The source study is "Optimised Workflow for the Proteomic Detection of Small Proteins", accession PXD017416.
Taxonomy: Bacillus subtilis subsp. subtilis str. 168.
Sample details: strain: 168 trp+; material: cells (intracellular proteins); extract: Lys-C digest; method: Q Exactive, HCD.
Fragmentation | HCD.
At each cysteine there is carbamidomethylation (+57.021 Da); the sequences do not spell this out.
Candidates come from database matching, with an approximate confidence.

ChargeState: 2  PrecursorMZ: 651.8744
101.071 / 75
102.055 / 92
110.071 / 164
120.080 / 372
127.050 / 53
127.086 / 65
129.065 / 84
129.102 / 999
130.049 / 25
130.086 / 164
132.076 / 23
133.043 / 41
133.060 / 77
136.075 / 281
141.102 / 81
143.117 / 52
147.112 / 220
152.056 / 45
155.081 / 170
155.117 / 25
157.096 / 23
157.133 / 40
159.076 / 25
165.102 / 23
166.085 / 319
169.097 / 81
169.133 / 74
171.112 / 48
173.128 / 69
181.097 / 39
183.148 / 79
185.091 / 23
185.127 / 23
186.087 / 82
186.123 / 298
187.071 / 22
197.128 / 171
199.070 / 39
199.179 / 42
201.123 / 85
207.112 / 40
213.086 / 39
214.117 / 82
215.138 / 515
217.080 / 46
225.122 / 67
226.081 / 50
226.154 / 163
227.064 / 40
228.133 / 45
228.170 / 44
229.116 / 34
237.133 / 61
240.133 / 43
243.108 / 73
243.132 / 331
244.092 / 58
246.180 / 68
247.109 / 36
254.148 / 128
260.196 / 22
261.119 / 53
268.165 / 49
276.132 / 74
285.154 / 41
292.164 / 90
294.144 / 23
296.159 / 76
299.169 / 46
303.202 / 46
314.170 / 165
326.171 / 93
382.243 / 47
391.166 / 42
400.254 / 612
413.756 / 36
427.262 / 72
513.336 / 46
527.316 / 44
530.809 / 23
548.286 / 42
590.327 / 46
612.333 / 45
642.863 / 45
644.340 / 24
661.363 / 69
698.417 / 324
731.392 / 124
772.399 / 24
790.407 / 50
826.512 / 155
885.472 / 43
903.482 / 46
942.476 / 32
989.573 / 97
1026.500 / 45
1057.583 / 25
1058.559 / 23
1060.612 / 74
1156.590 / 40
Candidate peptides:
- ELAYKGQIPGVK - 0.99
Formula: C60H99N15O17 | Calculated monoisotopic mass: 1301.7343 Da | Intensity explained: 52% | Bond coverage: 9 of 11 | Protein: Small ribosomal subunit protein uS14B (rpsN1, P12878) | Neutral mass: 1301.734 Da | Order taken from the database: E1-L2, G6-Q7
Fragment ions:
- 101.07: immonium Q
- 102.06: a1
- 129.10: y1-H2O
- 130.09: y1-NH3
- 136.08: immonium Y
- 147.11: y1
- 215.14: a2
- 225.12: b2-H2O
- 228.17: y2-H2O
- 243.13: b2
- 246.18: y2
- 254.15: int(PGV)
- 268.17: int(IPG)
- 296.16: b3-H2O
- 299.17: int(GQI)
- 303.20: y3
- 314.17: b3
- 382.24: y4-H2O
- 400.25: y4
- 413.76: y8 2+
- 427.26: int(KGQI)
- 513.34: y5
- 530.81: y10 2+
- 642.86: prec-H2O 2+
- 644.34: b6-H2O
- 698.42: y7
- 772.40: b7-H2O
- 790.41: b7
- 826.51: y8
- 885.47: b8-H2O
- 903.48: b8
- 989.57: y9
- 1060.61: y10